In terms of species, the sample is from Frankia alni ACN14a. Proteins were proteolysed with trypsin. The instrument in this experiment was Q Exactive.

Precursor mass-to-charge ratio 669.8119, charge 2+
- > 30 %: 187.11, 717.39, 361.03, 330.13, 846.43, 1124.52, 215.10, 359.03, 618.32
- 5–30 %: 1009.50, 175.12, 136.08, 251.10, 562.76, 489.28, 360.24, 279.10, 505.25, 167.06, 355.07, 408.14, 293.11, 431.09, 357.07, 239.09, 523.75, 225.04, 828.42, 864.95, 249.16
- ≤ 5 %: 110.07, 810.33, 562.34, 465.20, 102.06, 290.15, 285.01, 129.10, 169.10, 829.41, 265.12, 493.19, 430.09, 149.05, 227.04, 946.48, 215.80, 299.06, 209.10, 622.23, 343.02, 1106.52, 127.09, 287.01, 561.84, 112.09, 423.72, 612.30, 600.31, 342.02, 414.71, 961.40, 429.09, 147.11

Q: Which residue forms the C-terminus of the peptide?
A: R (arginine).

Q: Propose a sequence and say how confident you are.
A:
1. DVDYEVEEGKR (prob. 0.99)

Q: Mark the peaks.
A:
102.06  E immonium
112.09  R-NH3 immonium
136.08  Y immonium
175.12  y1
187.11  a2
215.10  b2
251.10  DY-CO internal
265.12  YE-CO internal
279.10  DY internal
293.11  YE internal
330.13  b3
360.24  y3
408.14  DYE internal
414.71  y7-H2O²⁺
423.72  y7²⁺
465.20  a4
489.28  y4
493.19  b4
505.25  y8²⁺
562.76  y9²⁺
600.31  y5-H2O
612.30  y10²⁺
618.32  y5
622.23  b5
717.39  y6
828.42  y7-H2O
846.43  y7
1009.50  y8
1106.52  y9-H2O
1124.52  y9